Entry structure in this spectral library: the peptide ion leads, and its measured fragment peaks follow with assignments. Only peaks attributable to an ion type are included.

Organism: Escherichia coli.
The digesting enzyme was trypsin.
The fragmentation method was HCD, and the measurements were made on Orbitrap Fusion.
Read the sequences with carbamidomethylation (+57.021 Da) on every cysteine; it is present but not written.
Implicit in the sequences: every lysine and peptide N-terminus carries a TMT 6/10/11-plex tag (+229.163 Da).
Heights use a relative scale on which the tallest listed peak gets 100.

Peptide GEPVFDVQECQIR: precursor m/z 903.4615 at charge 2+
1520.721[8] = y12+i, 1519.715[8] = y12,
1390.676[23] = b10, 1047.488[9] = y8,
974.527[22] = b7+i, 973.523[18] = b7,
932.460[54] = y7, 874.455[51] = b6,
759.430[11] = b5, 612.361[32] = b4,
584.366[13] = a4, 576.291[28] = y4,
513.293[12] = b3, 459.223[15] = internal PVFD,
416.240[100] = b2, 388.245[70] = a2,
289.096[16] = internal CQ, 263.102[8] = internal FD,
258.108[8] = internal QE, 197.128[9] = internal PV,
175.118[38] = y1, 169.133[8] = internal PV-CO
Certainty: 99%

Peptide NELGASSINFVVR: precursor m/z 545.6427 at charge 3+
921.513[17] = y8, 888.467[17] = b7,
870.456[24] = b7-H2O, 834.482[25] = y7,
801.435[11] = b6, 783.424[19] = b6-H2O,
747.450[25] = y6, 714.403[34] = b5,
686.406[16] = a5, 643.366[100] = b4,
634.366[91] = y5, 617.339[11] = y5-NH3,
520.323[31] = y4, 373.255[21] = y3,
361.186[13] = internal NFV, 274.187[19] = y2,
262.118[15] = internal NF, 257.160[10] = y2-NH3,
234.123[11] = internal NF-CO, 175.118[41] = y1,
120.080[14] = Imm-F
Certainty: 99%